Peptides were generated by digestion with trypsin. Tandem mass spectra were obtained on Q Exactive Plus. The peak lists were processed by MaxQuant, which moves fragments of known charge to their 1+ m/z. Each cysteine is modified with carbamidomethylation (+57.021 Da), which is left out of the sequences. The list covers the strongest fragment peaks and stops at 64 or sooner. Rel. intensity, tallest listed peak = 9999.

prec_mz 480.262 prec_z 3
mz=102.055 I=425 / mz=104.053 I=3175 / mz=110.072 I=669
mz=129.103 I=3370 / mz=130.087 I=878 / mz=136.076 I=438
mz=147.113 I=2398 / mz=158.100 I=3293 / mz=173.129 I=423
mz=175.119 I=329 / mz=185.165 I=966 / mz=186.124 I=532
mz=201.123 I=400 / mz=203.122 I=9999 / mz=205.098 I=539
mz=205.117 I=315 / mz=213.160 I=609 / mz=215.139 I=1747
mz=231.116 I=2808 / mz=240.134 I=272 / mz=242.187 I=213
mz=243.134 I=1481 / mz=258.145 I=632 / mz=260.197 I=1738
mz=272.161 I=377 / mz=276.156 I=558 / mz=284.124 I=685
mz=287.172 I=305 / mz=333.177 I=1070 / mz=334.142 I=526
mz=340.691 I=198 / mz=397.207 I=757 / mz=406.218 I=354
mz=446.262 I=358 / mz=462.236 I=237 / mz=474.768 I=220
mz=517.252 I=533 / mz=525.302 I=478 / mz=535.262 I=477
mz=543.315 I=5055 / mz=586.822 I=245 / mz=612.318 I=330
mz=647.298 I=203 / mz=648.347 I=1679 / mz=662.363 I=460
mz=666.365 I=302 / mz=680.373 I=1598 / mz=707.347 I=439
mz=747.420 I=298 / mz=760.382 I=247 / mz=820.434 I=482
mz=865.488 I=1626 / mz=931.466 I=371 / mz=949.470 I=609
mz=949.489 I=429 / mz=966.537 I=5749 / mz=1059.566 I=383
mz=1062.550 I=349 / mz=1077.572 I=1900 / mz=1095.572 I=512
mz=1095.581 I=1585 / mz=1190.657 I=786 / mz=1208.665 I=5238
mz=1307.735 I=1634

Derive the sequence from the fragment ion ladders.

The precursor m/z of 480.262 at charge 3+ translates to a neutral mass of 1437.764 Da.

Take water plus a proton (19.018) as the start and read the y series from the C-terminus:
y1 147.113: +128.095 = K
y2 260.197: +113.084 = L/I
y? 446.262: +186.065 = a gap that could be W, or A + D, or E + G
y? 543.315: +97.053 = P
y? 680.373: +137.058 = H
y? 865.488: +185.115 = a gap that could be G + K
y? 966.537: +101.049 = T
y? 1095.581: +129.044 = E
y? 1208.665: +113.084 = L/I
y? 1307.735: +99.070 = V
Whole peptide (MH+) minus the last y ion: 131.04 = M

Partial sequence: MVLET{185.115}HP{186.065}LK. Mass does not tell L from I, so L stands for either.

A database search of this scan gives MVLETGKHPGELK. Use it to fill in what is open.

Gap 185.115 -> GK (185.116)
Gap 186.065 -> GE (186.064)
Whole peptide: calculated 1437.765 Da, measured 1437.764.

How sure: very high
Fragment assignments: 203.122 = a2; 966.537 = y9; 1208.665 = y11; 543.315 = y5; 129.103 = y1-H2O; 104.053 = imm(M); 231.116 = b2; 147.113 = y1; 1077.572 = y10-H2O; 215.139 = LE-CO internal; 260.197 = y2; 1307.735 = y12; 865.488 = y8; 680.373 = y6; 1095.581 = y10; 243.134 = LE internal; 185.165 = VL-CO internal; 130.087 = y1-NH3; 1190.657 = y11-H2O; 397.207 = PGEL internal; 284.124 = PGE internal; 110.072 = imm(H); 213.160 = VL internal; 186.124 = GK internal; 525.302 = y5-H2O; 662.363 = y6-H2O; 102.055 = imm(E); 272.161 = y5++; 446.262 = y4; 287.172 = TGK internal; 474.768 = y9-H2O++; 242.187 = y2-H2O; 340.691 = y6++